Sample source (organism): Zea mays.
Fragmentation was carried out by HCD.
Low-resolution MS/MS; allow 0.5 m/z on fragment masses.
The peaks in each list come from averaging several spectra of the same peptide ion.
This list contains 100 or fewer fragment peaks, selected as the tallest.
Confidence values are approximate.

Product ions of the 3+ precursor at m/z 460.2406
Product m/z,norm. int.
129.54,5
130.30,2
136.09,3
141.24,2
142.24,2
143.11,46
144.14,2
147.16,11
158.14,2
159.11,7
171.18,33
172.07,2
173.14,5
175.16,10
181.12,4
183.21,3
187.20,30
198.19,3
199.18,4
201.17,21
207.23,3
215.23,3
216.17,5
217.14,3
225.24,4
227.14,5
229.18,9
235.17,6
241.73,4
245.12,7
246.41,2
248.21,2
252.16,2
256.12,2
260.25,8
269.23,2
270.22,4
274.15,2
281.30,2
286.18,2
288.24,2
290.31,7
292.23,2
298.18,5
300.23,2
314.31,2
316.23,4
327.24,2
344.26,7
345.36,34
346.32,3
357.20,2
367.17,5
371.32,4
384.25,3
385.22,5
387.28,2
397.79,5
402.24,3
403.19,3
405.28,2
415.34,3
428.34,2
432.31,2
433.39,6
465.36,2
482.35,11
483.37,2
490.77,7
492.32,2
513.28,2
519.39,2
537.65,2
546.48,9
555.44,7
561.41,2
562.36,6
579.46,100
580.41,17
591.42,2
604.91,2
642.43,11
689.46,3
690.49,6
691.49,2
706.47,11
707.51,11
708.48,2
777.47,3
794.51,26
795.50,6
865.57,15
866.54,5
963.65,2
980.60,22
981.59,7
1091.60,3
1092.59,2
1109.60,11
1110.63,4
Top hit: VAVEDASQPHGIR [0.99]
Elemental formula: C58H95N19O20 | Matched intensity: 57% | Residues the ladder does not order: V1-A2
Identified fragments: 175.16 -> y(1), 288.24 -> y(2), 345.36 -> y(3), 482.35 -> y(4), 579.46 -> y(5), 707.51 -> y(6), 794.51 -> y(7), 865.57 -> y(8), 433.39 -> y(8)²⁺, 980.60 -> y(9), 1109.60 -> y(10), 555.44 -> y(10)²⁺, 604.91 -> y(11)²⁺, 171.18 -> b(2), 1091.60 -> b(11), 158.14 -> y(1)-NH3, 465.36 -> y(4)-NH3, 561.41 -> y(5)-H2O, 562.36 -> y(5)-NH3, 143.11 -> a(2), 546.48 -> b(11)²⁺ or y(10)-H2O²⁺, 483.37 -> y(4) M+1, 580.41 -> y(5) M+1, 708.48 -> y(6) M+1, 795.50 -> y(7) M+1, 866.54 -> y(8) M+1, 981.59 -> y(9) M+1, 1092.59 -> b(11) M+1, 1110.63 -> y(10) M+1